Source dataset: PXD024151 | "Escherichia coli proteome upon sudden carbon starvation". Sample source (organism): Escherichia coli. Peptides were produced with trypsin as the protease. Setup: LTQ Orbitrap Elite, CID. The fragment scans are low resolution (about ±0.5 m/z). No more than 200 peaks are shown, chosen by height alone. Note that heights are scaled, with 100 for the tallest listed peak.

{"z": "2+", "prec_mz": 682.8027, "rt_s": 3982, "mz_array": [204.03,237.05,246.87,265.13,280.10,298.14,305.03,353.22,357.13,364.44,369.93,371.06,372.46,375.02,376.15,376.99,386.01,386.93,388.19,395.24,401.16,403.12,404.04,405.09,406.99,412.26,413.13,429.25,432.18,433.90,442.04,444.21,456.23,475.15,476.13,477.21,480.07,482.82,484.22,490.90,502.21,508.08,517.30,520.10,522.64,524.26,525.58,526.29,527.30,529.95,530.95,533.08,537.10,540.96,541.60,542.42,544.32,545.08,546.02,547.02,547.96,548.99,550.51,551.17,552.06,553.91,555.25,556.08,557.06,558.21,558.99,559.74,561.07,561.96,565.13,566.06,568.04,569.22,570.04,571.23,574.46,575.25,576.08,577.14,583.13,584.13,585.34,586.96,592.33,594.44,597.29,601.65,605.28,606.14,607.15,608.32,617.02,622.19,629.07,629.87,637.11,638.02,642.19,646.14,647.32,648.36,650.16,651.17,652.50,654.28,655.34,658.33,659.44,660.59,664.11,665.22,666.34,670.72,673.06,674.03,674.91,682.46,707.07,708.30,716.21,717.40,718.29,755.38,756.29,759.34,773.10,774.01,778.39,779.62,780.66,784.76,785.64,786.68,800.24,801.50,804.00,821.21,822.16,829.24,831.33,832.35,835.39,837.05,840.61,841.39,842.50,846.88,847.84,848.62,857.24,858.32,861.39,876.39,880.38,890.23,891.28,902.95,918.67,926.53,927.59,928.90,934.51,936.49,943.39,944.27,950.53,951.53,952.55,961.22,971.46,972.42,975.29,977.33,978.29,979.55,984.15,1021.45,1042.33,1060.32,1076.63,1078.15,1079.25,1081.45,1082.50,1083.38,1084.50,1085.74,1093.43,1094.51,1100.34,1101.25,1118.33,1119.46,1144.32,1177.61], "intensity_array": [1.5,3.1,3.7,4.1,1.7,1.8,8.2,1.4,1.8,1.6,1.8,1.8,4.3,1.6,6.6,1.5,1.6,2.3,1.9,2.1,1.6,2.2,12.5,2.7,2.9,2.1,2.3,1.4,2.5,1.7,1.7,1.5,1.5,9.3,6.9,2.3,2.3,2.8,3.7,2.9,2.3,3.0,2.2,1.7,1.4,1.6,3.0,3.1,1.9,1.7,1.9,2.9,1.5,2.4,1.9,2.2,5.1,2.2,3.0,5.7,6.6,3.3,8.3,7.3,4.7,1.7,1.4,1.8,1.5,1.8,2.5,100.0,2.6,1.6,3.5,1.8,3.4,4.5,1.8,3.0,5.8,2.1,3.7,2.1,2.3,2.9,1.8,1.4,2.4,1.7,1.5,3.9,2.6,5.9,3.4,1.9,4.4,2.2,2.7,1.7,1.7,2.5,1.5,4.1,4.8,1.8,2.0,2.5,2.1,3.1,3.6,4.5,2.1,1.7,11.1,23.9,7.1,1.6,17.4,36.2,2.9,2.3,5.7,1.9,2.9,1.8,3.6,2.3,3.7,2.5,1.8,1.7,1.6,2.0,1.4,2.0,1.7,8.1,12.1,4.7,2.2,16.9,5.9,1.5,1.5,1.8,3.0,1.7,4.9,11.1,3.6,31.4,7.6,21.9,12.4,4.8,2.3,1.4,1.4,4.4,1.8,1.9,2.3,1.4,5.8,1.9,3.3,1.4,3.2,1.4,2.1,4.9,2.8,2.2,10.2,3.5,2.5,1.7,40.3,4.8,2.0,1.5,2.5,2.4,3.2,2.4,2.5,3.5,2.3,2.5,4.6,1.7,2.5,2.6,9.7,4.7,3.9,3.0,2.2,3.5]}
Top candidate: MDPSLNTMANDR (0.99)
Modifications: none
Elemental formula: C53H89N17O21S2
Mass error: +3.5 ppm
Share of listed intensity explained: 25%
Bond coverage: 5 of 11
Taxon: Escherichia coli
Residues whose order the peaks leave open: M1-D2, P3-L5, N6-T7, N10-R12
Peak identities: 246.87 = b2, 404.04 = y3, 405.09 = y3 M+1, 413.13 = b4-H2O, 475.15 = y4, 559.74 = y10²⁺, 606.14 = y5, 674.03 = precursor-H2O²⁺, 759.34 = b7, 821.21 = y7, 822.16 = y7 M+1, 890.23 = b8, 891.28 = b8 M+1, 961.22 = b9, 1100.34 = y10-H2O, 1101.25 = y10-H2O M+1